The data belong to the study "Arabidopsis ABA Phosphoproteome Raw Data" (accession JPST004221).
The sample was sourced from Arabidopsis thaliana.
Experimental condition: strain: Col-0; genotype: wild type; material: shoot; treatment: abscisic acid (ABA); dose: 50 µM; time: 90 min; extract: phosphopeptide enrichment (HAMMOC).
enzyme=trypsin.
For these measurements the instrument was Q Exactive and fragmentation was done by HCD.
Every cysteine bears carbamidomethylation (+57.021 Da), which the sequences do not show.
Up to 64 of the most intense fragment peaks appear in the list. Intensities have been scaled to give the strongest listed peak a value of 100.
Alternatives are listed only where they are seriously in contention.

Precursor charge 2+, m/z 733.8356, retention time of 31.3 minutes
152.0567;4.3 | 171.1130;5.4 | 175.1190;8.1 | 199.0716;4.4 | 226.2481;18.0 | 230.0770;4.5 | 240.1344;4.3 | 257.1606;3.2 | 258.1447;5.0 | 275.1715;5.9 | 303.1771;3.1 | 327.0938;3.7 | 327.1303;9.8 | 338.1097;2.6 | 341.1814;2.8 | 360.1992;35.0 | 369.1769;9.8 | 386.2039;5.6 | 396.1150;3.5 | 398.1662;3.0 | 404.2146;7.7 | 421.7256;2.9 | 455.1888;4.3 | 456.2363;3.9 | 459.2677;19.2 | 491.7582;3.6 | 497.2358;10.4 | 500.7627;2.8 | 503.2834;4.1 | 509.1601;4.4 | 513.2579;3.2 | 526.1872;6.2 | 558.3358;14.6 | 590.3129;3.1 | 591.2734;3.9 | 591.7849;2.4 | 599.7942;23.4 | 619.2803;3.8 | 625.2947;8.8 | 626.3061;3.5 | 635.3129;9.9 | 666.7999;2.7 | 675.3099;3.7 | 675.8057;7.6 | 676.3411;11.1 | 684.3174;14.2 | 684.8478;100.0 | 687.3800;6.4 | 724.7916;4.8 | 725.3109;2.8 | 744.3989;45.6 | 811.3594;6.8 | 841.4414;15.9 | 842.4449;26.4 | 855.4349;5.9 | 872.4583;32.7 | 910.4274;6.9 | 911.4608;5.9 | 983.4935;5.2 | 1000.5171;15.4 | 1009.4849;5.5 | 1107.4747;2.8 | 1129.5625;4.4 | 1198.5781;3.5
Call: VAS(+79.97)EQQGEVVGQR
Confidence in the match: 99%
Modified residues: phosphorylation on S3
Elemental formula: C56H96N19O25P
Error: +0.3 ppm
Bond coverage: 11 of 12
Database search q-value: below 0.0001
Order taken from the database: V1-A2
Interpreted peaks: y_1+ 175.1190, y_2+ 303.1771, y_3+ 360.1992, y_4+ 459.2677, y_5+ 558.3358, y_6+ 687.3800, y_7+ 744.3989, y_8+ 872.4583, y_9+ 1000.5171, y_9++ 500.7627, y_10+ 1129.5625, b_2+ 171.1130, b_3+ 338.1097, b_10+ 1107.4747, y_8-NH3+ 855.4349, y_9-NH3+ 983.4935, y_9-H2O++ 491.7582, y_11-H3PO4+ 1198.5781, y_11-H3PO4++ 599.7942, y_12-H3PO4++ 635.3129, b_3-H3PO4+ 240.1344, b_4-H3PO4+ 369.1769, b_5-H3PO4+ 497.2358, b_6-H3PO4+ 625.2947, b_8-H3PO4+ 811.3594, b_9-H3PO4+ 910.4274, p-H3PO4++ 684.8478